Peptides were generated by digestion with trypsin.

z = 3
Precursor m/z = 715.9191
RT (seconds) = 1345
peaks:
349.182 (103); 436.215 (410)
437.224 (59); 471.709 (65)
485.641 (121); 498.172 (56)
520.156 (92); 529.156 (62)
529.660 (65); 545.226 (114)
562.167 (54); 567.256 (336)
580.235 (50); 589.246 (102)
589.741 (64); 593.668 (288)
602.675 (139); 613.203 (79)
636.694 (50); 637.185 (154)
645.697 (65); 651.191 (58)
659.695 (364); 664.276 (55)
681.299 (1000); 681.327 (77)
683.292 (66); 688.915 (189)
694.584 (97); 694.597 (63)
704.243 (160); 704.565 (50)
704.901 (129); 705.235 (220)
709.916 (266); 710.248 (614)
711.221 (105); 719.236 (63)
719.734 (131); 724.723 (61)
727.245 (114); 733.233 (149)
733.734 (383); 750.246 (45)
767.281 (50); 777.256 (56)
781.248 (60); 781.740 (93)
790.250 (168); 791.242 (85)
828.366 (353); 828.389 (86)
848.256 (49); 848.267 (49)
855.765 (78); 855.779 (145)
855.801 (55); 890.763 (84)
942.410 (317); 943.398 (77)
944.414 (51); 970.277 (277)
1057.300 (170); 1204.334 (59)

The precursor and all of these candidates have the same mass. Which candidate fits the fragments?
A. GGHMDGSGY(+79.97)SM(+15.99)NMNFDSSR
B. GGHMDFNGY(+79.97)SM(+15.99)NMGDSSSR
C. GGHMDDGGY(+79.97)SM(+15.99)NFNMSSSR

C
Ion types: b and y; matched: 4 for A, 4 for B and 23 for C.

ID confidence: very strong, 99%
Fragment matches: y3 349.182; y4 436.215; y5 567.256; y6 681.299; y7 828.366; y8 942.410; y8^2 471.709; y9^2 545.226; y11^2 710.248; y13^2 767.281; b5 498.172; b6 613.203; b8 727.245; b9 970.277; b9^2 485.641; b10 1057.300; b10^2 529.156; b11 1204.334; b11^2 602.675; b12^2 659.695; b13^2 733.233; b14^2 790.250; b15^2 855.779; y6-17 664.276; y10-17^2 580.235; b10-18^2 520.156; b11-18^2 593.668; b12-17^2 651.191; b13-17^2 724.723; b14-18^2 781.248; b14-17^2 781.740; b16-17^2 890.763; parent-64^3 694.584; parent-18^3 709.916; b10^2 isotope 529.660